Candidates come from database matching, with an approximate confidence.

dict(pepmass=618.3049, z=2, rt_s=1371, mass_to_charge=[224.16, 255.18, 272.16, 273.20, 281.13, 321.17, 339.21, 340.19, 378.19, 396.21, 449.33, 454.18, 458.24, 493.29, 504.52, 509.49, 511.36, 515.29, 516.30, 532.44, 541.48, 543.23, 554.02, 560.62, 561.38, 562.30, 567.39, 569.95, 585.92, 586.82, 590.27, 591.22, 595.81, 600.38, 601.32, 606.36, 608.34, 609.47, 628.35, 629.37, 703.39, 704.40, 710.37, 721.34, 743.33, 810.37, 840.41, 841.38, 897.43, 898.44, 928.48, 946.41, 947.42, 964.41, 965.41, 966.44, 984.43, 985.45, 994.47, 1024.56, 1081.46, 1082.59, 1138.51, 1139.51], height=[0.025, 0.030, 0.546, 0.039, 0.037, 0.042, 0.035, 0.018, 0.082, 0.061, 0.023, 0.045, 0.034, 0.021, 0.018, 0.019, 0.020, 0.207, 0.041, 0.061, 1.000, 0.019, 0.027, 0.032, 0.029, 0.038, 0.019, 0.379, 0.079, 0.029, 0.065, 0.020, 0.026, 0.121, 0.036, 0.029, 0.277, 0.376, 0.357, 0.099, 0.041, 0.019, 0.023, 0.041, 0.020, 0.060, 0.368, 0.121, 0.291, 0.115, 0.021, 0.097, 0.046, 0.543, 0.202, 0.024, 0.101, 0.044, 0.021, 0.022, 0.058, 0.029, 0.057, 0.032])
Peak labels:
224.16,a3+
255.18,y2-NH3+
272.16,y2+
321.17,b4-H2O+
339.21,b4+
378.19,b5-H2O+
396.21,b5+
449.33,y9++
458.24,y4+
493.29,b6+
515.29,y5+
516.30,y5+ 13C
541.48,y11++
569.95,y12++
590.27,b7-H2O+
608.34,b7+
609.47,precursor-H2O++
628.35,y6+
629.37,y6+ 13C
703.39,b8-H2O+
704.40,b8-H2O+ 13C
721.34,b8+
743.33,y7+
840.41,y8+
841.38,y8+ 13C
897.43,y9+
898.44,y9+ 13C
946.41,b11-H2O+
947.42,b11-H2O+ 13C
964.41,b11+
965.41,b11+ 13C
984.43,y10+
985.45,y10+ 13C
1081.46,y11+
1082.59,y11+ 13C
1138.51,y12+
1139.51,y12+ 13C
Top hit: PGPSGPDLGGEPR
Est. probability: 0.99
Next best: none found
Molecular formula: C52H82N16O19 | Precursor error: +0.8 ppm | Bond coverage: 10 of 12 | Measured neutral mass: 1234.595 Da | Residues whose order the peaks leave open: G10-E11, P12-R13

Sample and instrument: Experimental condition: run type: standard; material: synthetic tryptic peptide pool. The peptide ions were fragmented by CID; the mass spectrometer was Orbitrap Fusion ETD. Expect fragment mass errors of up to 0.5 m/z. Sample: chemically synthesised peptides.